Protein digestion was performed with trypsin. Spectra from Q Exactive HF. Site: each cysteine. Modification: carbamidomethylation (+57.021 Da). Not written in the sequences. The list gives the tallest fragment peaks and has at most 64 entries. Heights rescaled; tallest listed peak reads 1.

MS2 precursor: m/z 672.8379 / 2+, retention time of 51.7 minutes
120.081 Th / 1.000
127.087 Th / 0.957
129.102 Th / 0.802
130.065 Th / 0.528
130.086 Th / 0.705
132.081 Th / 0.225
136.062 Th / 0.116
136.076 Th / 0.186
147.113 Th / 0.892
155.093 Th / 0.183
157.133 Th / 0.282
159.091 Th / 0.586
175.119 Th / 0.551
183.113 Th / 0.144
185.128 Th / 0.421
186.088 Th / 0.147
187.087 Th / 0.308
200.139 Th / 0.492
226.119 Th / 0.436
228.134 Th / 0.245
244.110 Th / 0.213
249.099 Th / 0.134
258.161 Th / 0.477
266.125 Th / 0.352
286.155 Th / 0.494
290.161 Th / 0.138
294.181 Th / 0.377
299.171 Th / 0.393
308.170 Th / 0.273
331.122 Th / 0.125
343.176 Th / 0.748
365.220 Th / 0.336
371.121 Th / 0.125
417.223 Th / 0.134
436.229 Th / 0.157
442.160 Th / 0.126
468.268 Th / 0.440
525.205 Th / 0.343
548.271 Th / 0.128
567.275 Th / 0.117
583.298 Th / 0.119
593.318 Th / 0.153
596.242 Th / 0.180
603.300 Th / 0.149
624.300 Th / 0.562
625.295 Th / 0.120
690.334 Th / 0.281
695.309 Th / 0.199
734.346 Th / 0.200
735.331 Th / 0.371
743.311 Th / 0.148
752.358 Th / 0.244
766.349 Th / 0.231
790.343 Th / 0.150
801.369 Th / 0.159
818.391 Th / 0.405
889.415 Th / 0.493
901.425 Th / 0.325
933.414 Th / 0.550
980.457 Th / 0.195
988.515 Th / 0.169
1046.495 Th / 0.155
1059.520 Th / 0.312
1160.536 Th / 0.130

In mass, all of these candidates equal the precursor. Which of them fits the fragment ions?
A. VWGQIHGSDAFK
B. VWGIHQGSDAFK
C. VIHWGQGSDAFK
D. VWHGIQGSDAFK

B = VWGIHQGSDAFK. Count of matched b and y ions: 9 for A, 12 for B, 8 for C and 10 for D.

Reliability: secure, 99%
Fragment matches: Imm-F = 120.081, y1-18 = 129.102, y1-17 = 130.086, y1 = 147.113, Imm-W = 159.091, a2 = 258.161, b2 = 286.155, y2 = 294.181, int GIH = 308.170, int GSDA = 331.122, b3 = 343.176, y3 = 365.220, int GIHQ = 436.229, y5 = 567.275, b5 = 593.318, y6 = 624.300, y7-18 = 734.346, y7-17 = 735.331, y7 = 752.358, y8 = 889.415, b9 = 980.457, y10 = 1059.520
Probably co-isolated: AQHHGCVLTIGNFDGVHR [z=3] - y1 = 175.119, y4 = 468.268, y5 = 583.298, b7 = 790.343, y8 = 901.425